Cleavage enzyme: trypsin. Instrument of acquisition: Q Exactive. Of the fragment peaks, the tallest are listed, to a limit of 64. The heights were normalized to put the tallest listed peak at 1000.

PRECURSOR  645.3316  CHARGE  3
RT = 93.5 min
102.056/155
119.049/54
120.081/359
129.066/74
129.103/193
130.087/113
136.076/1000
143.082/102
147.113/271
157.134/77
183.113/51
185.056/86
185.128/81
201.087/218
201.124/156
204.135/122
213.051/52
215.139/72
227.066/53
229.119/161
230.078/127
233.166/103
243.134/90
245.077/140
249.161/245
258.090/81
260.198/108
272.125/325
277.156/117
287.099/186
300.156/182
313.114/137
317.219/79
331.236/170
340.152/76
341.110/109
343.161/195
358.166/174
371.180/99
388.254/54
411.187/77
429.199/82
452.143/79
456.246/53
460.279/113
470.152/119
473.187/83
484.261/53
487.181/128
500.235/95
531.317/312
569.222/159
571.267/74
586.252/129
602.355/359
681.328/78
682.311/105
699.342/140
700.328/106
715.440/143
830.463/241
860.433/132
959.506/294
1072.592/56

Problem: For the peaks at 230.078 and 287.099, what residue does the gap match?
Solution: Measured gap 57.021 versus residue mass 57.021: a match to glycine (G).

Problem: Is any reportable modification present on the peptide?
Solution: No, there is none to report.

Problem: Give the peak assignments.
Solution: E immonium 102.056; GA internal 129.066; y1-H2O+ 129.103; y1-NH3+ 130.087; Y immonium 136.076; AA internal 143.082; y1+ 147.113; LA-CO internal 157.134; LA internal 185.128; AE internal 201.087; EV-CO internal 201.124; b2-NH3+ 213.051; LE-CO internal 215.139; ED-H2O internal 227.066; EV internal 229.119; b2+ 230.078; LE internal 243.134; ED internal 245.077; LY-CO internal 249.161; y2+ 260.198; AAE internal 272.125; LY internal 277.156; b3+ 287.099; AEV internal 300.156; y3+ 331.236; LED-H2O internal 340.152; b4-NH3+ 341.110; AAEA internal 343.161; LED internal 358.166; EDLA internal 429.199; y4+ 460.279; b5-NH3+ 470.152; b5+ 487.181; y5+ 531.317; b6-NH3+ 569.222; b6+ 586.252; y6+ 602.355; b7-H2O+ 681.328; b7-NH3+ 682.311; b7+ 699.342; y7+ 715.440; y8+ 830.463; y9+ 959.506; y10+ 1072.592

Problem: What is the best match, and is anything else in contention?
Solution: DNGAEVLYLEDLAAEAIK (near certain)